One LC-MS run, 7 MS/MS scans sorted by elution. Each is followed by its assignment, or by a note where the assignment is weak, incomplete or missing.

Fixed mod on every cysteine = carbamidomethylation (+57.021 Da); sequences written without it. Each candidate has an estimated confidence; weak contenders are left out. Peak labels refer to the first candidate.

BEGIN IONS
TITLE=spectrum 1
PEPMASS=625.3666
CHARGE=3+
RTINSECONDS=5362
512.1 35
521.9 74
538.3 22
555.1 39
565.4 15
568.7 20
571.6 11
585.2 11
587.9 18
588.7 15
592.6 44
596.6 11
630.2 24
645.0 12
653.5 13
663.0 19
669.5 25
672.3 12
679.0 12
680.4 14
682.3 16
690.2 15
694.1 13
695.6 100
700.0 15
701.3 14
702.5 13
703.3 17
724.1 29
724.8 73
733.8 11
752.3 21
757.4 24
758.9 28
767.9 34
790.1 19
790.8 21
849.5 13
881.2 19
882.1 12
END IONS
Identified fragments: 767.9 (y13^2), 512.1 (y13^3), 881.2 (y16^2 +GGI), 669.5 (b13^2), 790.1 (b15^2 +LK)
Hits:
* (+42.01)-AGGIELAKKAIRSLKNY (more likely than not)

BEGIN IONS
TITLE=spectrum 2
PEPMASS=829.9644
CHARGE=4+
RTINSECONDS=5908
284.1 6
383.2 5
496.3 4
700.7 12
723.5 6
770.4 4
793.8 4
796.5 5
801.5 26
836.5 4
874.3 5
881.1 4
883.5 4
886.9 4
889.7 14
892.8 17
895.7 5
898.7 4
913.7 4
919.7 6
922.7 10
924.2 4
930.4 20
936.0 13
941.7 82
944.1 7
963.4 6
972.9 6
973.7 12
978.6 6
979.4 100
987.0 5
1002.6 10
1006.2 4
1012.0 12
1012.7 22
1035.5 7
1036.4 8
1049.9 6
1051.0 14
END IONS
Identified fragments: 700.7 (y19^3), 941.7 (y26^3), 1012.0 (y28^3 +VL), 284.1 (b3 +DPA), 383.2 (b4 +V), 496.3 (b5 +L)
Hits:
* DPAVLGVPRSLIPNKFLGINLGKNKNGNEIE (highly likely)
Mods: none
Intensity explained: 25%
Cleavages seen: 4 of 30

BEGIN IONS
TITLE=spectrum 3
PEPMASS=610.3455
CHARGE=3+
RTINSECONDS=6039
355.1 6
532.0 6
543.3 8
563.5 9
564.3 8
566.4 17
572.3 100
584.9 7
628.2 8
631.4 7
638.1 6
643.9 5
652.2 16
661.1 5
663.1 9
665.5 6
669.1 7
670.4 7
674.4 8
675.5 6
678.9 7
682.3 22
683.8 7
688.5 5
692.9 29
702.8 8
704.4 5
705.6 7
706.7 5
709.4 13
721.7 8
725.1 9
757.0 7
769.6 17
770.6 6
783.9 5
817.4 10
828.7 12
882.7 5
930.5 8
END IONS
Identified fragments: 563.5 (y10^2), 692.9 (y12^2 +EE), 572.3 (y15^3 +SSR), 704.4 (b6), 817.4 (b7 +L), 930.5 (b8 +I), 769.6 (y7-NH3)
Hits:
* DSSREELILSALRALR (highly likely)
Mods: none
Intensity explained: 40%
Cleavages seen: 5 of 15

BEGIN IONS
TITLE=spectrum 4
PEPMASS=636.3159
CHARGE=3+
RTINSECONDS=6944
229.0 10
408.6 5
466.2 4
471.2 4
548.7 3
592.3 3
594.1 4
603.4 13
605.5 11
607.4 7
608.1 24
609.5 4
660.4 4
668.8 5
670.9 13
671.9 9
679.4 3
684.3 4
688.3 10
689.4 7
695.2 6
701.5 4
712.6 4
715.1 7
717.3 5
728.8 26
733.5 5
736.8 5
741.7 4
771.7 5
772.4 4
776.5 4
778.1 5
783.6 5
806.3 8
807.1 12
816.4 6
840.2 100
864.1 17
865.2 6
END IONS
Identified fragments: 229.0 (y2 +PL), 607.4 (b5), 783.6 (b12^2), 840.2 (b13^2 +I)
Hits:
* DFACIFGRKFYCIPL (highly likely)
Mods: only the fixed ones
Intensity explained: 32%
Cleavages seen: 3 of 14

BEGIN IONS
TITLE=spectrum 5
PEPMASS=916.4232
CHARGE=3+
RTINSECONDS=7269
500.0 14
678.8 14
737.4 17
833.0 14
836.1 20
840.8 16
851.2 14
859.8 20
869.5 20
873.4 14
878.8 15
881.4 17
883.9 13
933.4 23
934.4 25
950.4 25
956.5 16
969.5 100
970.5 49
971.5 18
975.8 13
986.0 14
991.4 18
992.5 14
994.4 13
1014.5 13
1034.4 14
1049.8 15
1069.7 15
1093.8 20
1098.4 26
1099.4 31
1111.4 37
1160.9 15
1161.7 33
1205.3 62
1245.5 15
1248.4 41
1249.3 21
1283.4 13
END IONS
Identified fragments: 969.5 (y9), 1098.4 (y10 +E), 1245.5 (y11 +F), 737.4 (b6), 678.8 (b11^2), 1160.9 (b19^2), 1248.4 (b21^2 +SS), 970.5 (y9 isotope)
Hits:
* DLCYGKLLCTMFFEPSTRTSSSF (highly likely)
Mods: only the fixed ones
Intensity explained: 31%
Cleavages seen: 7 of 22

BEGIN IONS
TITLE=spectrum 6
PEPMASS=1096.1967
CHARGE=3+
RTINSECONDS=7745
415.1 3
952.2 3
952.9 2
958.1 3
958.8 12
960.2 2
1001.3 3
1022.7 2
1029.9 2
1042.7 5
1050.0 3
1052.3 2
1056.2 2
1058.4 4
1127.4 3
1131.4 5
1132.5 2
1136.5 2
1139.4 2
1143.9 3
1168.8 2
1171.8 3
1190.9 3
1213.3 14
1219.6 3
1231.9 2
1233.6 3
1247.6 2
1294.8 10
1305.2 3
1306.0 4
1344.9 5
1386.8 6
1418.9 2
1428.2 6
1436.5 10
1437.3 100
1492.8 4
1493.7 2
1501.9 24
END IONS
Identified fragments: 1131.4 (y20^2), 1344.9 (y23^2 +TYY), 1436.5 (y25^2 +PS), 1001.3 (y26^3 +E), 415.1 (b4), 1139.4 (b10), 1029.9 (b18^2)
Hits:
* DAVEPSTYYIDEGTFLRTGLKFAYIGDNM (highly likely)
Mods: none
Intensity explained: 11%
Cleavages seen: 6 of 28

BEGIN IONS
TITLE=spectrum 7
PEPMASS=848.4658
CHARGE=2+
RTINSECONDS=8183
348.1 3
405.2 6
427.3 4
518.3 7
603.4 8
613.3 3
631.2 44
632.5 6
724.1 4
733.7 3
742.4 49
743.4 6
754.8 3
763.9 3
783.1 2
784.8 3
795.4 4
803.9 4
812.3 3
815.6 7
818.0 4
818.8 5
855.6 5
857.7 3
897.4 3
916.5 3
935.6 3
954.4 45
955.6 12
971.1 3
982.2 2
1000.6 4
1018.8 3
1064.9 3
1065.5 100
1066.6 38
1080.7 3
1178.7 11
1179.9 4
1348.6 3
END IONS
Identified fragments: 348.1 (y3 +SEL), 742.4 (y7), 855.6 (y8 +L), 1065.5 (y10 +PL), 1178.7 (y11 +L), 405.2 (b3 +DEC), 631.2 (b5 +LL), 954.4 (b8 +PLL), 1348.6 (b12), 613.3 (b5-H2O), 743.4 (y7 isotope), 955.6 (b8 isotope), 1066.6 (y10 isotope)
Hits:
* DECLLPLLPALLSEL (highly likely)
Mods: only the fixed ones
Intensity explained: 76%
Cleavages seen: 6 of 14

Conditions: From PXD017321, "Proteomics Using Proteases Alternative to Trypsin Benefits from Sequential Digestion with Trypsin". organism=Schizosaccharomyces pombe OY26. The study compares proteases alternative to trypsin (elastase, AspN, GluC, chymotrypsin, proteinase K), alone or in sequential digestion with trypsin, for protein identification and sequence coverage in fission yeast whole cell lysates. The runs deposited here are replicate digests of one lysate with AspN or GluC. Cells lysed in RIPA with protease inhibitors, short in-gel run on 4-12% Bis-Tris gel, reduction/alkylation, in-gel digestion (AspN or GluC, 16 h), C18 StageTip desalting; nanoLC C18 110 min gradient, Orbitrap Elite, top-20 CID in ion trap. Recorded for this sample: strain: oy26; material: whole cell lysate; extract: in-gel digest with AspN. Peptides were produced with Asp-N as the protease. MS instrument: LTQ Orbitrap Elite | fragmentation: CID. Low-resolution MS/MS; allow 0.5 m/z on fragment masses.